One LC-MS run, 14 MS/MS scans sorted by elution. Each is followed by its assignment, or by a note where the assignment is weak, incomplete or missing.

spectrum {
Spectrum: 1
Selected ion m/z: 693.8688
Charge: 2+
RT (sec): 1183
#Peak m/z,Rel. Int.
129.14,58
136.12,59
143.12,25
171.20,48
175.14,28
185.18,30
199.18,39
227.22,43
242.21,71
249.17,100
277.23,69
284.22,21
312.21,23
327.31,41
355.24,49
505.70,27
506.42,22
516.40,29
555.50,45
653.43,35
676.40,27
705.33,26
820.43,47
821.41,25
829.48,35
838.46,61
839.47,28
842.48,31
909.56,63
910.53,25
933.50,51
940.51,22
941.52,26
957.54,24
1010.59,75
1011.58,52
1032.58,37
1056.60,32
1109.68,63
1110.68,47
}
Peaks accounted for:
175.14  y1+ +R
516.40  y4+ +NLN
653.43  y5+ +H
838.46  y7+ +GQ
909.56  y8+ +A
1010.59  y9+ +T
505.70  y9++
1109.68  y10+ +V
555.50  y10++
277.23  b2+ +YI
249.17  a2+
839.47  y7+ M+1
910.53  y8+ M+1
1011.58  y9+ M+1
1110.68  y10+ M+1
Best match: YIVTAGQHNLNR selected as M+1 (99%)
PTMs: none
Bonds covered: 7 of 11
Taxon: Exaiptasia diaphana

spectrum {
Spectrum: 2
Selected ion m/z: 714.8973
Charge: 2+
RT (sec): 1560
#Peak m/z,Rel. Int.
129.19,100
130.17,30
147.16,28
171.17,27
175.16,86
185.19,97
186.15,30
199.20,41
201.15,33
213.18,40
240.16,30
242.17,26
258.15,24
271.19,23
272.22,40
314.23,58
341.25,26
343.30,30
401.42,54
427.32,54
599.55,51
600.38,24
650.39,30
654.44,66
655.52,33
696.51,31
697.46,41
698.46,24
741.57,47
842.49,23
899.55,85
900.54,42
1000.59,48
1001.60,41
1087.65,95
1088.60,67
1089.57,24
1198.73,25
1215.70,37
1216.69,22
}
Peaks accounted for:
175.16  y1+ +R
272.22  y2+ +P
343.30  y3+ +A
654.44  y6+ +PTL
741.57  y7+ +S
842.49  y8+ +T
899.55  y9+ +G
1000.59  y10+ +T
1087.65  y11+ +S
1215.70  y12+ +Q
213.18  b2+ +VI
341.25  b3+ +Q
1198.73  y12-NH3+
185.19  a2+
655.52  y6+ M+1
900.54  y9+ M+1
1088.60  y11+ M+1
1216.69  y12+ M+1
Best match: VIQSTGTSPTLAPR selected as M+1 (99%)
PTMs: none
Bonds covered: 10 of 13
Taxon: Exaiptasia diaphana

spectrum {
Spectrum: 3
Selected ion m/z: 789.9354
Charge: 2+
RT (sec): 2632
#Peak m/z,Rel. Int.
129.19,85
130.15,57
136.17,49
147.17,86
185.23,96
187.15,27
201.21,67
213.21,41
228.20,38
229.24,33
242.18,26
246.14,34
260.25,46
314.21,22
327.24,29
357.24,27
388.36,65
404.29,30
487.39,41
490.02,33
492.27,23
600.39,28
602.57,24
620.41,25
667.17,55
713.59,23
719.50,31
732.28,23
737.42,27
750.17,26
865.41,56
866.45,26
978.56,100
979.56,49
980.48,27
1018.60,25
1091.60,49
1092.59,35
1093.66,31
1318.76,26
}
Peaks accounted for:
147.17  y1+ +K
260.25  y2+ +I
388.36  y4+ +GA
487.39  y5+ +V
713.59  y7+ +LI
1093.66  y10+ +DHQ
732.28  y13++ +LQQ
357.24  b3+ +DLQ
737.42  b6+ +QDH
865.41  b7+ +Q
1091.60  b9+ +LI
1318.76  b12+ +VGA
129.19  y1-H2O+
242.18  y2-H2O+
314.21  y3-NH3+
602.57  y11-H2O++
201.21  a2+
490.02  y9++ or b8++
600.39  b5+ or y6+
978.56  b8+ or y9+
866.45  b7+ M+1
1092.59  b9+ M+1
Best match: DLQQDHQLIVGAIK selected as M+1 (99%)
PTMs: none
Bonds covered: 9 of 13

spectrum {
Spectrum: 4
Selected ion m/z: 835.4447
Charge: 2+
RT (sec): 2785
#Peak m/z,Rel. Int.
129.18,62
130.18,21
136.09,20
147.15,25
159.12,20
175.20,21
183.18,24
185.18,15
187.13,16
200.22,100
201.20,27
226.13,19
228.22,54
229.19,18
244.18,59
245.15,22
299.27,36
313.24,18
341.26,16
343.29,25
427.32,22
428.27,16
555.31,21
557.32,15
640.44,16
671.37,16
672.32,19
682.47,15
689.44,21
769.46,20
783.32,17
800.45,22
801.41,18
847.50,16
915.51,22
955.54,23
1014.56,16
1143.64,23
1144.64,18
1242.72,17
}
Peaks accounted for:
147.15  y1+ +K
244.18  y2+ +P
343.29  y3+ +V
557.32  y5+ +TI
800.45  y8+ +GGE
915.51  y9+ +D
1014.56  y10+ +V
1143.64  y11+ +E
1242.72  y12+ +V
228.22  b2+ +NI
299.27  b3+ +A
427.32  b4+ +Q
129.18  y1-H2O+
226.13  y2-H2O+
200.22  a2+
955.54  a10+
1144.64  y11+ M+1
Best match: NIAQVEVDGGETIVPK selected as M+1 (99%)
PTMs: none
Bonds covered: 11 of 15
Taxon: Exaiptasia diaphana

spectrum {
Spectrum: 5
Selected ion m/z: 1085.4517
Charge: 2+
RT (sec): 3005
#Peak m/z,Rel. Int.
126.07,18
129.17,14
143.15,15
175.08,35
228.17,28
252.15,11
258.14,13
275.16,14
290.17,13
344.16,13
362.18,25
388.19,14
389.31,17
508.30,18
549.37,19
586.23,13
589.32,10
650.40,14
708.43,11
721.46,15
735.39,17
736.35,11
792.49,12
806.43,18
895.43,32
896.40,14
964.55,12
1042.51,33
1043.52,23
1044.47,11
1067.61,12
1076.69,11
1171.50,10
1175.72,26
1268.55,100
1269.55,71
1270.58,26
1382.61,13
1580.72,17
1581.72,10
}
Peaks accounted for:
175.08  y1+ +R
290.17  y2+ +D
389.31  y3+ +V
549.37  y4+ +C[+57.0215]
735.39  y5+ +W
895.43  y6+ +C[+57.0215]
1042.51  y7+ +F
1171.50  y8+ +E
586.23  y8++
1268.55  y9+ +P
1382.61  y10+ +N
1580.72  y12+ +PT
228.17  b2+ +VQ
388.19  b3+ +C[+57.0215]
589.32  b5+ +NS
896.40  y6+ M+1
1043.52  y7+ M+1
1269.55  y9+ M+1
1581.72  y12+ M+1
Best match: VQC[+57.0215]NSPTNPEFC[+57.0215]WC[+57.0215]VDR selected as M+1 (99%)
PTMs: carbamidomethylation on C3, carbamidomethylation on C12 and carbamidomethylation on C14
Bonds covered: 13 of 16
Taxon: Exaiptasia diaphana

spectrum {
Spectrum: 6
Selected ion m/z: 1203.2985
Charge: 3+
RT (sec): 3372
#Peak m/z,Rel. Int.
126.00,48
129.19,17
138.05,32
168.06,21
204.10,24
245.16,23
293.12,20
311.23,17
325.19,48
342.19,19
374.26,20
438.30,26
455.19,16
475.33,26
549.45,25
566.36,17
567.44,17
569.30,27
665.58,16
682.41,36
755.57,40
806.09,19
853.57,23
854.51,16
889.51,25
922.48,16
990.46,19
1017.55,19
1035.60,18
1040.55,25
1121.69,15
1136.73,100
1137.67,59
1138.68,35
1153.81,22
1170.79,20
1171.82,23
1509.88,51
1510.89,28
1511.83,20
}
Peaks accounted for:
475.33  y4+
853.57  y7+ +HKI
1136.73  y10+ +PGE
1509.88  y13+ +PFE
755.57  y13++
806.09  y14++ +T
1121.69  y30+++
245.16  b2+ +DE
342.19  b3+ +P
455.19  b4+ +L
569.30  b5+ +N
682.41  b6+ +L
1171.82  b21++
129.19  y1-H2O+
889.51  b8-H2O+
1040.55  b19-H2O++
854.51  y7+ M+1
1137.67  y10+ M+1
1510.89  y13+ M+1
Best match: DEPLNLKPNDKNTLSVAFTPFEPGEHKINITK selected as M+1 (85%) or something unlisted (15%)
PTMs: none
Bonds covered: 11 of 31
Taxon: Exaiptasia diaphana

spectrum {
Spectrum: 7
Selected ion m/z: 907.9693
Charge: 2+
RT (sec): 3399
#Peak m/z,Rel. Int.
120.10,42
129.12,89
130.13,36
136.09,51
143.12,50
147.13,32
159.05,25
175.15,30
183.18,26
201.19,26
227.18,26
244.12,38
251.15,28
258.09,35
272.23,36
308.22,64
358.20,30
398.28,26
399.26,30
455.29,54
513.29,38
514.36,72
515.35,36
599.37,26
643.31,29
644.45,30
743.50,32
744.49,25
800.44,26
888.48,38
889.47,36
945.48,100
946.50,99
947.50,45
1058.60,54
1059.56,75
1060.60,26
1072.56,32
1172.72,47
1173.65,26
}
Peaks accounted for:
175.15  y1+ +R
514.36  y5+
888.48  y9+
945.48  y10+ +G
1058.60  y11+ +L
358.20  b3+ +EEV
399.26  y4-H2O+
643.31  y6+ or b6+
Best match: EEVTALLLGGTSEPANGR selected as M+1 (85%) or something unlisted (15%)
PTMs: none
Bonds covered: 6 of 17
Taxon: Exaiptasia diaphana

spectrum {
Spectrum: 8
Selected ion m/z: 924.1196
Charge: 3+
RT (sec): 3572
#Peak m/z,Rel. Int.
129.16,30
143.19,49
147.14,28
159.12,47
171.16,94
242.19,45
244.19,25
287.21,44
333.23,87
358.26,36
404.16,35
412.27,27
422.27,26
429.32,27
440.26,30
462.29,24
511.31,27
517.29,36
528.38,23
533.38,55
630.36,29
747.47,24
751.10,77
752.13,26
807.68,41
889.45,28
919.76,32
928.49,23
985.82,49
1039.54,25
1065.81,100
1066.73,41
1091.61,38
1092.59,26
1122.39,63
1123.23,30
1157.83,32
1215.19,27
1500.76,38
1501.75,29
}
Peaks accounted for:
147.14  y1+ +K
333.23  y2+ +W
462.29  y3+ +E
533.38  y4+ +A
747.47  y6+ +TI
889.45  y8+ +AA
1091.61  y10+ +SD
1500.76  y14+
751.10  y14++
807.68  y15++ +I
985.82  y18++ +DQL
1065.81  y19++ +C[+57.0215]
1122.39  y20++ +L
1157.83  y21++ +A
171.16  b2+ +VA
242.19  b3+ +A
528.38  b6+ +TNA
129.16  y1-H2O+
440.26  b5-NH3+
511.31  b6-NH3+
143.19  a2+
429.32  a5+
159.12  immonium W
1092.59  y10+ M+1
1501.75  y14+ M+1
Best match: VAATNALC[+57.0215]DQLIGTGH[+57.0215]SDAATIAEWK (70%) or something unlisted (30%)

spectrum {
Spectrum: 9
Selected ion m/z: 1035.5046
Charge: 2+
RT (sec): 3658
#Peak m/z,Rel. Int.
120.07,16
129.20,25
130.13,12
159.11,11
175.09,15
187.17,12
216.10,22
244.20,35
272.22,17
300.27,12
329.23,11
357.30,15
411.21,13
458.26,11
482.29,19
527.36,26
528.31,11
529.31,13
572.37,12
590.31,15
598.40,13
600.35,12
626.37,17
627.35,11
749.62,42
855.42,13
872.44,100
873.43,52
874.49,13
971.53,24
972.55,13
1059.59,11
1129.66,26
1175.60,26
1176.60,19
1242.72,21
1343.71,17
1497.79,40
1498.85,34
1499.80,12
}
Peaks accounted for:
175.09  y1+ +R
590.31  y5+
872.44  y8+ +PNA
971.53  y9+ +V
1175.60  y11+ +GF
1343.71  y13+ +PA
1497.79  y15+ +PG
749.62  y15++
244.20  b2+ +GW
357.30  b3+ +L
572.37  b5+ +NT
855.42  y8-NH3+
216.10  a2+
329.23  a3+
120.07  immonium F
159.11  immonium W
873.43  y8+ M+1
972.55  y9+ M+1
1176.60  y11+ M+1
1498.85  y15+ M+1
Best match: GWLNTPGPAGFVPNAGPC[+57.0215]TR selected as M+1 (90%)
PTMs: carbamidomethylation on C18
Bonds covered: 9 of 19
Taxon: Exaiptasia diaphana

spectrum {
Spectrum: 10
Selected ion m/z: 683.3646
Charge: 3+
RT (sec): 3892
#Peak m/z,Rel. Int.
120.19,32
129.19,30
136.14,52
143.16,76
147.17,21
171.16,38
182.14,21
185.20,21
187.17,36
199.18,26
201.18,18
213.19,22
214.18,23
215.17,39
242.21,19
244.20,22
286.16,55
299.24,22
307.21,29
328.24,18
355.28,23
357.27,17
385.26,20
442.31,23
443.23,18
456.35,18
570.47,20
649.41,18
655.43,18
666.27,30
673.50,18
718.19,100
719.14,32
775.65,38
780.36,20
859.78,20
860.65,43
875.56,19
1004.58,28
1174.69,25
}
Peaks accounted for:
147.17  y1+ +K
307.21  y2+ +C[+57.0215]
649.41  y5+ +KVD
875.56  y7+ +LL
1004.58  y8+ +E
1174.69  y10+ +GI
718.19  y12++ +PY
775.65  y13++ +D
171.16  b2+ +AV
286.16  b3+ +D
385.26  b4+ +V
129.19  y1-H2O+
143.16  a2+
357.27  a4+
136.14  immonium Y
Best match: AVDVLDPYGIELLKVDC[+57.0215]K selected as M+1 (99%)
PTMs: carbamidomethylation on C17
Bonds covered: 11 of 17
Taxon: Exaiptasia diaphana

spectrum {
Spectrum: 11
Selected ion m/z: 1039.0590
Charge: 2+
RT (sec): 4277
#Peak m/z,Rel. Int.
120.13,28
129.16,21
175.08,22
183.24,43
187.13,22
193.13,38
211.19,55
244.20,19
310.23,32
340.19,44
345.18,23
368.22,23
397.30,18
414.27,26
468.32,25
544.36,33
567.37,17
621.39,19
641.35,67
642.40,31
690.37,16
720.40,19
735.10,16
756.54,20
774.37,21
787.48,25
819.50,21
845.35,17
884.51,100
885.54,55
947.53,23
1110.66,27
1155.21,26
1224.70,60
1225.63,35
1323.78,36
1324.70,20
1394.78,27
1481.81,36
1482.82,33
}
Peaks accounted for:
175.08  y1+ +R
345.18  y3+ +GI
621.39  y5+ +FE
720.40  y6+ +V
819.50  y7+ +V
947.53  y8+ +Q
1110.66  y9+ +Y
1224.70  y10+ +N
1323.78  y11+ +V
1394.78  y12+ +A
1481.81  y13+ +S
187.13  b2+ +GE
468.32  a5+
567.37  a6+
120.13  immonium F
1225.63  y10+ M+1
1324.70  y11+ M+1
1482.82  y13+ M+1
Best match: GEVPIVSAVNYQVVFEGIR selected as M+1 (99%)
PTMs: none
Bonds covered: 12 of 18
Taxon: Exaiptasia diaphana

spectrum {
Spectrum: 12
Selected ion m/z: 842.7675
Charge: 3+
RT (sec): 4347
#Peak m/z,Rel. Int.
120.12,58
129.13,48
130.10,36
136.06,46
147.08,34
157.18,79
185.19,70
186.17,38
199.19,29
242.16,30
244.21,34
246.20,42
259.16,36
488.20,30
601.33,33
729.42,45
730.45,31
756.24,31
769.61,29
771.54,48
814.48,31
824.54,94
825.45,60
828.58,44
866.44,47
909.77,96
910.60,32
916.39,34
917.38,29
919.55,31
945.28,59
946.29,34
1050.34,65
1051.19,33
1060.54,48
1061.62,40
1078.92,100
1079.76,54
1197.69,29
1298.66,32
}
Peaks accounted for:
147.08  y1+ +K
246.20  y2+ +V
1060.54  y10+
1197.69  y11+ +H
1298.66  y12+ +T
771.54  y15++ +TAA
909.77  y17++ +YL
945.28  y18++ +A
1050.34  y20++ +PL
1078.92  y21++ +G
185.19  b2+ +AL
242.16  b3+ +G
129.13  y1-H2O+
157.18  a2+
136.06  immonium Y
1061.62  y10+ M+1
Best match: ALGQGPLAYLTAATHGLAEEAEDVK selected as M+1 (99%)
PTMs: none
Bonds covered: 12 of 24
Taxon: Exaiptasia diaphana

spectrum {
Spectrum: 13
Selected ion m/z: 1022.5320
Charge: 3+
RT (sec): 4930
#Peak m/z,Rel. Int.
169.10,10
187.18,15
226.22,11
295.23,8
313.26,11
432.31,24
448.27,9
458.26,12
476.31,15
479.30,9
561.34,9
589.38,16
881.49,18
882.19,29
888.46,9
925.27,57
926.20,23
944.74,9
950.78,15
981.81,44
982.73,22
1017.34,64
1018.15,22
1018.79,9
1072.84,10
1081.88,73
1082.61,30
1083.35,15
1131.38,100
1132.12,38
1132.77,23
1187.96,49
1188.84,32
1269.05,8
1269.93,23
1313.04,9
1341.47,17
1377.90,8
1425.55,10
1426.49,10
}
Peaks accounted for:
432.31  y4+
881.49  y15++
925.27  y16++ +S
981.81  y17++ +I
1017.34  y18++ +A
1131.38  y20++ +VE
1187.96  y21++ +I
1269.05  y22++ +Y
1313.04  y23++ +S
1341.47  y24++ +G
1425.55  y26++ +PA
950.78  y26+++
295.23  b3-NH3+
187.18  a2+
1081.88  y19++ or b20++
Best match: DVPAGSYIVEAISPNYLFEPVRVDISGR selected as M+2 (90%)
PTMs: none
Bonds covered: 11 of 27
Taxon: Exaiptasia diaphana

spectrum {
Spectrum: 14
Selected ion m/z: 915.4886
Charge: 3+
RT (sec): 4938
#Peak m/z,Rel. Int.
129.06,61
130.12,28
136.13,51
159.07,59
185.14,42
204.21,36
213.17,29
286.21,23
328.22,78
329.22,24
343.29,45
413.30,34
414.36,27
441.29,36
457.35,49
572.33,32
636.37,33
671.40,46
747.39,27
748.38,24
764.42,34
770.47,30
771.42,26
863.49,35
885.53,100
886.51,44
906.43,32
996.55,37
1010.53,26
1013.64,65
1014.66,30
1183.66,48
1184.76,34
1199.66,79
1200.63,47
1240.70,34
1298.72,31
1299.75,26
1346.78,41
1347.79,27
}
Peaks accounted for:
343.29  y3+ +PVK
457.35  y4+ +N
572.33  y5+ +D
671.40  y6+ +V
770.47  y7+ +V
885.53  y8+ +D
1013.64  y9+ +Q
1199.66  y10+ +W
1298.72  y11+ +V
213.17  b2+ +LV
328.22  b3+ +D
441.29  b4+ +I
1183.66  b11+
1346.78  b12+ +Y
129.06  y1-H2O+
996.55  y9-NH3+
1240.70  b22-H2O++
185.14  a2+
136.13  immonium Y
159.07  immonium W
886.51  y8+ M+1
1014.66  y9+ M+1
1184.76  b11+ M+1
1200.63  y10+ M+1
1299.75  y11+ M+1
1347.79  b12+ M+1
Best match: LVDIVASLDKEYVVWQDVVDNPVK selected as M+1 (99%)
PTMs: none
Bonds covered: 14 of 23
Taxon: Exaiptasia diaphana

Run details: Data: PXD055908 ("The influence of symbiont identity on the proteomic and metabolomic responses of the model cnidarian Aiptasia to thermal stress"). Biological source: Exaiptasia diaphana. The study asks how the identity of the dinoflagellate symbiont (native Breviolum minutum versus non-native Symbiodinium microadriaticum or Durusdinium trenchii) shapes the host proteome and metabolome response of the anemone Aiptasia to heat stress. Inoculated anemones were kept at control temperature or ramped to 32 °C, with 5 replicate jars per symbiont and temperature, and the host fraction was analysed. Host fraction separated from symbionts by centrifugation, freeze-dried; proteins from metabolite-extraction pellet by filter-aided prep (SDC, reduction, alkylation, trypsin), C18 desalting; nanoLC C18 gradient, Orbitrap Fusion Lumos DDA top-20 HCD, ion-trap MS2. Sample details: material: host tissue fraction (symbionts removed). The digesting enzyme was trypsin. Instrument and fragmentation method: Orbitrap Fusion Lumos, HCD. MS2 resolution: low (0.5 m/z tolerance).